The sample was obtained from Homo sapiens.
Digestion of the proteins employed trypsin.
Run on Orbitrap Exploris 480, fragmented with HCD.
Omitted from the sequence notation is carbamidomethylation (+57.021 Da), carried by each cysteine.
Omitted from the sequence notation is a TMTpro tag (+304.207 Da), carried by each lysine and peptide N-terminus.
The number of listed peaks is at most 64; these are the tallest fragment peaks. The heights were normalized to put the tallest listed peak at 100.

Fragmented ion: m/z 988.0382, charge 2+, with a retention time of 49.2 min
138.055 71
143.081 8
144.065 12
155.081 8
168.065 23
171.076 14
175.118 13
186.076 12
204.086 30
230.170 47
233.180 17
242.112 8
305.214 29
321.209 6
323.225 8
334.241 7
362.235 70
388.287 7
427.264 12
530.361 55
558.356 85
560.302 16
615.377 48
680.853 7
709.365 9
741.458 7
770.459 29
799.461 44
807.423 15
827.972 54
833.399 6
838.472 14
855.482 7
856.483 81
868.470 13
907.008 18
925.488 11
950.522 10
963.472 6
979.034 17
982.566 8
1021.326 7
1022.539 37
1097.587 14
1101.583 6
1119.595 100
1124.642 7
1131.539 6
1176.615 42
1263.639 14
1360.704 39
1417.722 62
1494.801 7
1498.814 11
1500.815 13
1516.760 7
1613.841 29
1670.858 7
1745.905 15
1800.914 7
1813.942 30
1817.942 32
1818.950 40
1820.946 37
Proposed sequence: GPVGPSGPPGKDGTSG - 99%
Modified residues: only the fixed ones
Theoretical neutral mass: 1974.0667 Da
Precursor error: -2.5 ppm
Cleavages seen: 13 of 15
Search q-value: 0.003
From protein: Collagen alpha-1(III) chain (COL3A1, P02461)
Location: 1140-1155
Organism: Homo sapiens
Cleavage: one end was not made by the enzyme
Order not fixed by the main ion series: P2-V3, G13-T14
Fragment annotation: 155.081 -> GP internal | 242.112 -> GPS internal | 305.214 -> whole tag | 334.241 -> a1 | 362.235 -> b1 | 530.361 -> a3 | 558.356 -> b3 | 560.302 -> y9²⁺ | 615.377 -> b4 | 680.853 -> y12²⁺ | 709.365 -> y13²⁺ | 770.459 -> b11²⁺ | 799.461 -> b6 | 807.423 -> y15²⁺ | 827.972 -> b12²⁺ | 838.472 -> b7-H2O | 856.483 -> b7 | 868.470 -> y6 | 907.008 -> b14²⁺ | 925.488 -> y7 | 950.522 -> b15²⁺ | 979.034 -> prec-H2O²⁺ | 1022.539 -> y8 | 1101.583 -> y9-H2O | 1119.595 -> y9 | 1176.615 -> y10 | 1263.639 -> y11 | 1360.704 -> y12 | 1417.722 -> y13 | 1613.841 -> y15